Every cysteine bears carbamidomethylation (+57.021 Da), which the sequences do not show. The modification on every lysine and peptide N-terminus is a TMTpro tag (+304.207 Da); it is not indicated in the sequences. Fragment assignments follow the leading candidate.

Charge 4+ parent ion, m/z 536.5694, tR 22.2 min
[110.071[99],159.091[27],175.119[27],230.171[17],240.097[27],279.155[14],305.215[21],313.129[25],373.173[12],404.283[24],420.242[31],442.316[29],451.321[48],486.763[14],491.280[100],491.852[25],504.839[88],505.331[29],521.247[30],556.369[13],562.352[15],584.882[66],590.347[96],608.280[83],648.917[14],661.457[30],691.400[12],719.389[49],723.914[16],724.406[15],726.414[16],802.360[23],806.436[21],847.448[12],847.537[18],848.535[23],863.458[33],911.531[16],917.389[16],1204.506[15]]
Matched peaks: 451.321 y1, 442.316 y2(2+), 491.852 y3(2+), 556.369 y4(2+), 584.882 y5(2+), 648.917 y6(2+), 420.242 b1, 491.280 b2, 590.347 b3, 719.389 b4, 847.448 b5, 562.352 a3, 691.400 a4, 305.215 cleaved tag
Plausible peptides:
#1 DAVEQQGEVKK (confidence 0.99)
Mods: only the fixed ones
Molecular formula: C75[13C]21H162N18[15N]6O29
Calculated monoisotopic mass: 2142.2466 Da
Protein's organism: Homo sapiens
Stretches of unproven order: none

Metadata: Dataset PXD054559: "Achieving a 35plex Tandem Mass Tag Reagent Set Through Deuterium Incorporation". Sample organism: Homo sapiens. Conditions of this sample: material: cells. The sample was digested using trypsin. These are HCD spectra.